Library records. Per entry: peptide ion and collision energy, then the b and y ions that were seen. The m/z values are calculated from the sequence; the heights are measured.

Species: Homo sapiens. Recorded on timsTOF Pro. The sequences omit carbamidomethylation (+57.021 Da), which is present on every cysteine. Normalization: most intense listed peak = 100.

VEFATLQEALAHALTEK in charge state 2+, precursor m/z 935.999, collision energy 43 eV
MZ=229.12 rel=100 assignment=b2
MZ=376.19 rel=62 assignment=b3
MZ=377.20 rel=66 assignment=y3
MZ=447.22 rel=58 assignment=b4
MZ=490.29 rel=58 assignment=y4
MZ=548.27 rel=38 assignment=b5
MZ=561.32 rel=34 assignment=y5
MZ=661.36 rel=82 assignment=b6
MZ=698.38 rel=43 assignment=y6
MZ=769.42 rel=50 assignment=y7
MZ=789.41 rel=27 assignment=b7
MZ=882.50 rel=34 assignment=y8
MZ=918.46 rel=36 assignment=b8
MZ=953.54 rel=28 assignment=y9
MZ=989.49 rel=45 assignment=b9
MZ=1082.58 rel=57 assignment=y10
MZ=1102.58 rel=28 assignment=b10
MZ=1210.64 rel=43 assignment=y11
MZ=1424.77 rel=18 assignment=y13
MZ=1495.81 rel=16 assignment=y14

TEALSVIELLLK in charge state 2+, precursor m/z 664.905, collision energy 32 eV
MZ=231.10 rel=57 assignment=b2
MZ=302.13 rel=80 assignment=b3
MZ=373.28 rel=100 assignment=y3
MZ=415.22 rel=85 assignment=b4
MZ=486.36 rel=65 assignment=y4
MZ=502.25 rel=38 assignment=b5
MZ=601.32 rel=12 assignment=b6
MZ=615.41 rel=76 assignment=y5
MZ=714.40 rel=25 assignment=b7
MZ=728.49 rel=37 assignment=y6
MZ=827.56 rel=38 assignment=y7
MZ=914.59 rel=53 assignment=y8
MZ=1027.68 rel=27 assignment=y9
MZ=1098.71 rel=40 assignment=y10

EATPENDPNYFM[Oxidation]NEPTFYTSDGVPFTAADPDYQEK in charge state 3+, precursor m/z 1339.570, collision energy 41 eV
MZ=691.32 rel=100 assignment=y12^2
MZ=779.36 rel=62 assignment=y6
MZ=870.39 rel=49 assignment=y16^2
MZ=894.38 rel=12 assignment=y7
MZ=1036.46 rel=49 assignment=y9
MZ=1381.63 rel=18 assignment=y12

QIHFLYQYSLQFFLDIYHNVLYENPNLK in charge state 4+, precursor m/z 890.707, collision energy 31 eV
MZ=439.22 rel=54 assignment=y7^2
MZ=465.75 rel=86 assignment=b7^2
MZ=471.29 rel=27 assignment=y4
MZ=547.28 rel=63 assignment=b8^2
MZ=585.34 rel=56 assignment=y5
MZ=590.79 rel=93 assignment=b9^2
MZ=647.33 rel=100 assignment=b10^2
MZ=711.36 rel=51 assignment=b11^2
MZ=784.90 rel=61 assignment=b12^2
MZ=858.43 rel=77 assignment=b13^2
MZ=866.44 rel=63 assignment=y14^2
MZ=877.44 rel=34 assignment=y7
MZ=914.97 rel=46 assignment=b14^2
MZ=922.98 rel=65 assignment=y15^2
MZ=930.48 rel=35 assignment=b7
MZ=990.53 rel=39 assignment=y8
MZ=996.51 rel=54 assignment=y16^2
MZ=1070.05 rel=46 assignment=y17^2
MZ=1093.55 rel=13 assignment=b8
MZ=1134.08 rel=43 assignment=y18^2
MZ=1180.58 rel=35 assignment=b9
MZ=1190.62 rel=47 assignment=y19^2
MZ=1234.14 rel=64 assignment=y20^2

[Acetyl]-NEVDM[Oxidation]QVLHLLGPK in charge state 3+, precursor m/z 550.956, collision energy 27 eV
MZ=244.17 rel=65 assignment=y2
MZ=332.71 rel=69 assignment=y6^2
MZ=500.20 rel=100 assignment=b4
MZ=527.36 rel=26 assignment=y5
MZ=562.76 rel=61 assignment=b9^2
MZ=664.41 rel=53 assignment=y6
MZ=704.35 rel=89 assignment=b12^2
MZ=987.45 rel=48 assignment=b8
MZ=1124.50 rel=32 assignment=b9

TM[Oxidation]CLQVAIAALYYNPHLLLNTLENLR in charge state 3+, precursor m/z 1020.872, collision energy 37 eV
MZ=522.21 rel=44 assignment=b4
MZ=650.26 rel=92 assignment=b5
MZ=749.33 rel=32 assignment=b6
MZ=820.37 rel=53 assignment=b7
MZ=859.46 rel=55 assignment=y7
MZ=933.45 rel=78 assignment=b8
MZ=1064.58 rel=100 assignment=y18^2
MZ=1156.64 rel=16 assignment=y20^2
MZ=1326.75 rel=88 assignment=y23^2

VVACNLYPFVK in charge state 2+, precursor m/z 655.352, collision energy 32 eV
MZ=246.18 rel=64 assignment=y2
MZ=270.18 rel=99 assignment=b3
MZ=393.25 rel=66 assignment=y3
MZ=430.21 rel=10 assignment=b4
MZ=490.30 rel=68 assignment=y4
MZ=544.25 rel=72 assignment=b5
MZ=653.37 rel=32 assignment=y5
MZ=657.34 rel=93 assignment=b6
MZ=766.45 rel=98 assignment=y6
MZ=820.40 rel=31 assignment=b7
MZ=880.49 rel=100 assignment=y7
MZ=1040.52 rel=10 assignment=y8
MZ=1111.56 rel=81 assignment=y9

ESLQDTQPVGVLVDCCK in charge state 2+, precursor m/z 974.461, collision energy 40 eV
MZ=307.14 rel=36 assignment=y2
MZ=458.22 rel=24 assignment=b4
MZ=467.17 rel=68 assignment=y3
MZ=573.25 rel=94 assignment=b5
MZ=582.20 rel=100 assignment=y4
MZ=674.30 rel=56 assignment=b6
MZ=681.27 rel=85 assignment=y5
MZ=794.35 rel=91 assignment=y6
MZ=802.36 rel=6 assignment=b7
MZ=893.42 rel=47 assignment=y7
MZ=899.41 rel=31 assignment=b8
MZ=950.44 rel=60 assignment=y8
MZ=998.48 rel=48 assignment=b9
MZ=1049.51 rel=40 assignment=y9
MZ=1146.56 rel=41 assignment=y10
MZ=1154.57 rel=52 assignment=b11
MZ=1274.62 rel=34 assignment=y11
MZ=1366.72 rel=31 assignment=b13

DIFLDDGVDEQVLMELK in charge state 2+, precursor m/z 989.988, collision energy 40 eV
MZ=229.12 rel=50 assignment=b2
MZ=260.20 rel=51 assignment=y2
MZ=376.19 rel=83 assignment=b3
MZ=389.24 rel=95 assignment=y3
MZ=489.27 rel=31 assignment=b4
MZ=520.28 rel=44 assignment=y4
MZ=604.30 rel=70 assignment=b5
MZ=633.36 rel=55 assignment=y5
MZ=732.43 rel=55 assignment=y6
MZ=776.35 rel=100 assignment=b7
MZ=860.49 rel=44 assignment=y7
MZ=875.41 rel=81 assignment=b8
MZ=989.53 rel=74 assignment=y8
MZ=990.44 rel=66 assignment=b9
MZ=1104.56 rel=33 assignment=y9

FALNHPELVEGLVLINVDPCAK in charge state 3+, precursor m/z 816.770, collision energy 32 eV
MZ=378.18 rel=30 assignment=y3
MZ=405.20 rel=39 assignment=b7^2
MZ=458.73 rel=67 assignment=y8^2
MZ=475.23 rel=48 assignment=y4
MZ=515.27 rel=41 assignment=y9^2
MZ=575.80 rel=23 assignment=b10^2
MZ=583.30 rel=19 assignment=b5
MZ=590.26 rel=63 assignment=y5
MZ=604.31 rel=55 assignment=b11^2
MZ=621.35 rel=30 assignment=y11^2
MZ=660.85 rel=40 assignment=b12^2
MZ=689.33 rel=17 assignment=y6
MZ=710.39 rel=100 assignment=b13^2
MZ=766.93 rel=27 assignment=b14^2
MZ=803.37 rel=54 assignment=y7
MZ=809.39 rel=12 assignment=b7
MZ=823.47 rel=19 assignment=b15^2
MZ=916.46 rel=31 assignment=y8
MZ=922.48 rel=28 assignment=b8
MZ=1021.55 rel=12 assignment=b9
MZ=1029.54 rel=34 assignment=y9
MZ=1128.61 rel=11 assignment=y10
MZ=1151.60 rel=24 assignment=b21^2
MZ=1207.61 rel=36 assignment=b11
MZ=1320.69 rel=24 assignment=b12
MZ=1419.76 rel=17 assignment=b13
MZ=1427.76 rel=19 assignment=y13

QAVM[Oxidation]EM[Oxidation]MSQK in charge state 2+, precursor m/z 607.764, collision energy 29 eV
MZ=362.20 rel=82 assignment=y3
MZ=493.24 rel=100 assignment=y4
MZ=640.28 rel=80 assignment=y5
MZ=769.32 rel=100 assignment=y6
MZ=916.36 rel=95 assignment=y7
MZ=1015.43 rel=28 assignment=y8
MZ=1086.46 rel=50 assignment=y9

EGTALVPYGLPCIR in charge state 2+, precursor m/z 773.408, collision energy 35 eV
MZ=359.16 rel=86 assignment=b4
MZ=472.24 rel=53 assignment=b5
MZ=545.29 rel=46 assignment=y4
MZ=571.31 rel=100 assignment=b6
MZ=715.39 rel=73 assignment=y6
MZ=975.51 rel=31 assignment=y8

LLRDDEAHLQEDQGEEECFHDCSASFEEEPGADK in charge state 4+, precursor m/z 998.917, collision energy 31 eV
MZ=596.31 rel=100 assignment=b10^2
MZ=742.37 rel=24 assignment=b6
MZ=950.47 rel=38 assignment=b8
MZ=1108.48 rel=22 assignment=y10
MZ=1179.52 rel=31 assignment=y11